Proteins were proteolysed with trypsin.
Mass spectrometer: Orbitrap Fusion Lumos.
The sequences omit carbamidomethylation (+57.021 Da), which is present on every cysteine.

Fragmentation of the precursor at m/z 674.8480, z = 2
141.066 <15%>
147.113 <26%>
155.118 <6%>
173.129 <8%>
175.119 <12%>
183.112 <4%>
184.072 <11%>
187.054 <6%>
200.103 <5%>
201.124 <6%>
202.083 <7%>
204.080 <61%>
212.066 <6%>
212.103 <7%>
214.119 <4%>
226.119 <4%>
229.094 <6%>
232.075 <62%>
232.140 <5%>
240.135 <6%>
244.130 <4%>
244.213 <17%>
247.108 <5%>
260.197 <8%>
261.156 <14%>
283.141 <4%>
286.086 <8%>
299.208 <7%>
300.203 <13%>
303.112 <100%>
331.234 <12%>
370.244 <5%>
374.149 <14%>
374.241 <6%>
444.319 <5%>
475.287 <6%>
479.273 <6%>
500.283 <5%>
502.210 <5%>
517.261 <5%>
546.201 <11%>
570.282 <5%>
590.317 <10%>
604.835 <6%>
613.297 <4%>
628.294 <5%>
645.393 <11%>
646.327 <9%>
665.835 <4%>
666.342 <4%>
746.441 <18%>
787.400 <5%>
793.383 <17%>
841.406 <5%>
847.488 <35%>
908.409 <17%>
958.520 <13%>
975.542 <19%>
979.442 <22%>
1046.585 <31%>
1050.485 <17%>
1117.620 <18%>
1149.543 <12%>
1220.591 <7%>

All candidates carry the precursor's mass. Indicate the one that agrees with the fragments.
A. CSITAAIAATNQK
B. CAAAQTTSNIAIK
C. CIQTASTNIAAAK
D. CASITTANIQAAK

The answer is B.

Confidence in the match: confident, 99%
Peak annotations: {"y1": 147.113, "SN-H2O internal": 184.072, "AQ internal": 200.103, "SN internal": 202.083, "a2": 204.080, "AAA internal": 214.119, "b2": 232.075, "y2": 260.197, "b3": 303.112, "y3": 331.234, "b4": 374.149, "y4": 444.319, "y9-H2O++": 479.273, "b5": 502.210, "y6": 645.393, "parent-NH3++": 666.342, "y7": 746.441, "y8": 847.488, "y9-NH3": 958.520, "y9": 975.542, "y10": 1046.585, "y11": 1117.620}